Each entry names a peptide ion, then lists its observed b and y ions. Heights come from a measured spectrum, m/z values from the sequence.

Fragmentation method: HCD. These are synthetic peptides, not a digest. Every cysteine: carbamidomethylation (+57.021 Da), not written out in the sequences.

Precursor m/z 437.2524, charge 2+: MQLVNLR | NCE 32
175.119/8 (y1)
260.106/28 (b2)
288.203/4 (y2)
373.190/4 (b3)
402.246/16 (y3)
501.314/35 (y4)
614.398/100 (y5)
742.457/27 (y6)

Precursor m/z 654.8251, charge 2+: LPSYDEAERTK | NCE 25
147.113/1 (y1)
211.144/8 (b2)
248.160/2 (y2)
298.176/4 (b3)
404.262/4 (y3)
461.239/2 (b4)
506.241/2 (y8^2+)
533.304/2 (y4)
549.757/13 (y9^2+)
576.266/5 (b5)
581.772/3 (b10^2+)
598.283/100 (y10^2+)
604.341/4 (y5)
705.309/1 (b6)
733.384/6 (y6)
848.411/6 (y7)
1011.474/4 (y8)
1098.506/11 (y9)
1195.559/2 (y10)

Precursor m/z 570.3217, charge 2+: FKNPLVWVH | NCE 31
156.077/65 (y1)
255.145/21 (y2)
276.171/88 (b2)
375.719/8 (y6^2+)
390.214/77 (b3)
432.740/4 (y7^2+)
441.224/50 (y3)
496.787/18 (y8^2+)
540.293/20 (y4)
600.350/4 (b5)
653.377/9 (y5)
699.419/6 (b6)
750.430/100 (y6)
864.473/59 (y7)
885.498/5 (b7)
984.567/9 (b8)

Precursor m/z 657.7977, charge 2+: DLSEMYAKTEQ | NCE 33
147.076/100 (y1)
229.118/93 (b2)
276.119/5 (y2)
316.150/24 (b3)
377.167/9 (y3)
435.705/4 (y7^2+)
445.193/16 (b4)
500.226/6 (y8^2+)
505.262/52 (y4)
576.299/65 (y5)
739.362/60 (y6)
810.334/2 (b7)
870.403/36 (y7)
999.445/10 (y8)
1039.476/4 (b9)
1086.477/18 (y9)

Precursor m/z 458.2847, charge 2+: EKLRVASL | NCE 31
132.102/38 (y1)
219.134/51 (y2)
258.145/5 (b2)
371.229/4 (b3)
393.763/13 (y7^2+)
527.330/13 (b4)
545.341/31 (y5)
626.398/5 (b5)
658.425/100 (y6)
697.436/17 (b6)
784.468/21 (b7)
786.520/4 (y7)

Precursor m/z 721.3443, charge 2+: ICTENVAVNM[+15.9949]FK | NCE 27
147.113/4 (y1)
274.122/58 (b2)
294.181/5 (y2)
375.170/10 (b3)
441.217/7 (y3)
504.212/6 (b4)
555.260/42 (y4)
584.787/2 (y10^2+)
618.255/5 (b5)
654.328/25 (y5)
664.802/20 (y11^2+)
717.324/13 (b6)
725.365/100 (y6)
788.361/4 (b7)
824.433/23 (y7)
887.429/3 (b8)
938.476/33 (y8)
1067.519/28 (y9)
1168.567/89 (y10)
1328.597/8 (y11)

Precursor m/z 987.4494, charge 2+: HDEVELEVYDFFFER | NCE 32
175.119/18 (y1)
253.093/100 (b2)
304.162/5 (y2)
382.136/58 (b3)
451.230/7 (y3)
481.204/46 (b4)
598.298/10 (y4)
610.247/52 (b5)
723.331/25 (b6)
745.367/63 (y5)
852.373/30 (b7)
860.394/17 (y6)
861.406/4 (y13^2+)
951.442/18 (b8)
1023.457/39 (y7)
1114.505/3 (b9)
1122.526/40 (y8)
1229.532/7 (b10)
1251.568/46 (y9)
1364.652/40 (y10)
1376.600/1 (b11)
1493.695/33 (y11)
1523.669/1 (b12)
1592.763/13 (y12)
1721.806/13 (y13)
1836.833/8 (y14)

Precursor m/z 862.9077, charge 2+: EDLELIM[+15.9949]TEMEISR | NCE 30
175.119/9 (y1)
245.077/29 (b2)
262.151/22 (y2)
358.161/38 (b3)
375.235/11 (y3)
487.203/39 (b4)
504.278/10 (y4)
600.288/34 (b5)
635.318/11 (y5)
713.372/9 (b6)
764.361/9 (y6)
865.408/23 (y7)
1012.444/100 (y8)
1125.528/62 (y9)
1238.612/31 (y10)
1367.655/10 (y11)

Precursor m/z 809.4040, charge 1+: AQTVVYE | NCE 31
148.060/18 (y1)
200.103/32 (b2)
301.151/61 (b3)
311.124/35 (y2)
400.219/100 (b4)
410.192/15 (y3)
499.287/77 (b5)
662.351/21 (b6)

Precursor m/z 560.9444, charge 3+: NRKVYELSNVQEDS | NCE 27
106.050/32 (y1)
221.077/51 (y2)
271.151/6 (b2)
350.119/14 (y3)
395.714/3 (b6^2+)
452.256/8 (b7^2+)
478.178/6 (y4)
495.772/9 (b8^2+)
498.315/5 (b4)
552.793/100 (b9^2+)
602.328/81 (b10^2+)
661.378/4 (b5)
666.357/65 (b11^2+)
730.878/35 (b12^2+)
788.392/40 (b13^2+)
790.421/6 (b6)
903.505/9 (b7)
990.537/5 (b8)
1104.580/5 (b9)

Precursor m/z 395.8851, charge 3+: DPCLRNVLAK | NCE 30
147.113/73 (y1)
213.087/12 (b2)
218.150/50 (y2)
321.655/2 (b5^2+)
331.234/26 (y3)
350.727/11 (y6^2+)
373.118/6 (b3)
378.677/5 (b6^2+)
407.269/51 (y7^2+)
428.211/2 (b7^2+)
430.302/2 (y4)
487.284/100 (y8^2+)
535.811/32 (y9^2+)
544.345/2 (y5)
813.531/2 (y7)
855.414/7 (b7)

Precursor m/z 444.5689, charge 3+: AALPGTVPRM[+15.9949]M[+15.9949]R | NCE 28
143.081/8 (b2)
256.166/5 (b3)
461.733/2 (y7^2+)
490.244/14 (y8^2+)
538.771/100 (y9^2+)
595.313/9 (y10^2+)
630.831/2 (y11^2+)

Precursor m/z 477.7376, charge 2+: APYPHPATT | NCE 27
120.066/13 (y1)
169.097/36 (b2)
221.113/20 (y2)
292.150/1 (y3)
332.160/22 (b3)
367.685/13 (b7^2+)
389.203/43 (y4)
393.693/7 (y7^2+)
418.208/11 (b8^2+)
429.213/1 (b4)
442.219/100 (y8^2+)
526.262/16 (y5)
566.272/27 (b5)
623.315/63 (y6)
663.325/7 (b6)
734.362/15 (b7)
786.378/47 (y7)
835.410/9 (b8)
883.431/16 (y8)